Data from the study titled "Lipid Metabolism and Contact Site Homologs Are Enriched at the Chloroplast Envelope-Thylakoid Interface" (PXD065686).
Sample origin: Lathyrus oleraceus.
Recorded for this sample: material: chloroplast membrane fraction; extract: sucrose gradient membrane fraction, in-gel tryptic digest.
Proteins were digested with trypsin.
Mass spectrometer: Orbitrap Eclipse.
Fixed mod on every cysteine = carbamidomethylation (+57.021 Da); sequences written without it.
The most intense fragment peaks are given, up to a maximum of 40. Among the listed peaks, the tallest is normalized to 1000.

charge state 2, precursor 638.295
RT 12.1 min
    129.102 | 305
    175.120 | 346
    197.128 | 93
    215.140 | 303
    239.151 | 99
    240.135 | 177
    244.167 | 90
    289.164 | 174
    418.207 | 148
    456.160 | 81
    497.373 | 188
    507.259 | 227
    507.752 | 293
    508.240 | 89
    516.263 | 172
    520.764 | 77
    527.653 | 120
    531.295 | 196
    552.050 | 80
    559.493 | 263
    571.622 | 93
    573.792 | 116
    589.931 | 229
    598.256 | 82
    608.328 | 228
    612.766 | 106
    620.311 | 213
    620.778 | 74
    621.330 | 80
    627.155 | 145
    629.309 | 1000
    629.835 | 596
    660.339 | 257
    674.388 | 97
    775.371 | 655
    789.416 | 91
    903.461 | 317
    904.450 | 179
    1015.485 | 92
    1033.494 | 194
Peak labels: y1 175.12 | y2 289.16 | y3 418.21 | y4 531.30 | y5 660.34 | y6 775.37 | y7 903.46 | y8++ 516.26 | y8-H2O++ 507.26 | y8-NH3++ 507.75 | b5-H2O 598.26
Match: EDQKDEIENR
ID confidence: 99%
Modifications: none
Chemical formula: C50H82N16O23
Monoisotopic mass: 1274.5739 Da
Intensity explained: 34%
Bonds covered: 8 of 9
Order not fixed by the main ion series: E1-D2